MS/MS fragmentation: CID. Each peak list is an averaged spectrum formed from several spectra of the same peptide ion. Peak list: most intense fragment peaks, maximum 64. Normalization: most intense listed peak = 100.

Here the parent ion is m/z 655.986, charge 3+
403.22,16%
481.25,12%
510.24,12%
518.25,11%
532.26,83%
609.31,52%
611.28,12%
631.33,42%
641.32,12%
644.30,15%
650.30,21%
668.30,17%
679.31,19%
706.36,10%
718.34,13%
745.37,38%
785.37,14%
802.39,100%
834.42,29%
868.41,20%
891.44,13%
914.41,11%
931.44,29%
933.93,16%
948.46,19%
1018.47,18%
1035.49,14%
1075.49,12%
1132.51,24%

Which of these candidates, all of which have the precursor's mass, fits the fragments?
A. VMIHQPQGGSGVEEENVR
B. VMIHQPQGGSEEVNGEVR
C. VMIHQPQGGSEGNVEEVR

C, peptide VMIHQPQGGSEGNVEEVR. A count of matched b and y ions gives 15 for A, 17 for B and 22 for C.

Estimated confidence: 99%
Ions assigned:
y3: 403.22
b4: 481.25
internal-MIHQ: 510.24
b10++: 518.25
y4: 532.26
b5: 609.31
b12++: 611.28
y5: 631.33
precursor-NH3+++: 650.30
b13++: 668.30
y13++: 679.31
b6: 706.36
y6: 745.37
y7-NH3: 785.37
y7: 802.39
b7: 834.42
y16++: 868.41
b8: 891.44
y8-NH3: 914.41
y8: 931.44
y17++: 933.93
b9: 948.46
y9: 1018.47
b10: 1035.49
y10: 1075.49
y11: 1132.51